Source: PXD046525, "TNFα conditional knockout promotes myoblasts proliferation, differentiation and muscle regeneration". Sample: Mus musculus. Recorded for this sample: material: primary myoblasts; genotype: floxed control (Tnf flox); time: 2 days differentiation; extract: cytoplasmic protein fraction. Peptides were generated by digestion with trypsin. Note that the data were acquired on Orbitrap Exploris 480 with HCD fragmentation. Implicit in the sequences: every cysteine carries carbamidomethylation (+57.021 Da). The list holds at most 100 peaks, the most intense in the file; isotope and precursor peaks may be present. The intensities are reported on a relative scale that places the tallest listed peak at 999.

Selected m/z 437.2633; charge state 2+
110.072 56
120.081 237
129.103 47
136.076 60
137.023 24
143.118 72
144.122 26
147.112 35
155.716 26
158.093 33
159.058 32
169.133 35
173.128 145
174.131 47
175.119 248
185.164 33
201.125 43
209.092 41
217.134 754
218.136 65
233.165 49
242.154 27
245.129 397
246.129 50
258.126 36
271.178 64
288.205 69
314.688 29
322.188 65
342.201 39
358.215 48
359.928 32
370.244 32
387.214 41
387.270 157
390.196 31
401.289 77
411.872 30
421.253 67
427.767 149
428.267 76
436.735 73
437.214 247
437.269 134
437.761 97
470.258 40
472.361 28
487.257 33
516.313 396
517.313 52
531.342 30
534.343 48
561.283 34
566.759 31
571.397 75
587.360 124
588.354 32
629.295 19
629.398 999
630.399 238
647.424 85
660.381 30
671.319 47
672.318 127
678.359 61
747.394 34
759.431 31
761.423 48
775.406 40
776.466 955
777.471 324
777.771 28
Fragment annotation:
  175.119 y(1)
  288.205 y(2)
  387.270 y(3)
  516.313 y(4)
  629.398 y(5)
  776.466 y(6)
  245.129 b(2)
  358.215 b(3)
  487.257 b(4)
  158.093 y(1)-NH3
  271.178 y(2)-NH3
  370.244 y(3)-NH3
  759.431 y(6)-NH3
  217.134 a(2)
  342.201 int LEV
  120.081 imm(F)
  218.136 a(2) M+1
  517.313 y(4) M+1
  630.399 y(5) M+1
  777.471 y(6) M+1
Candidates, best first: {"PFLEVIR": 0.99}
Intensity explained: 63%
Species: Mus musculus
Neutral mass: 872.512 Da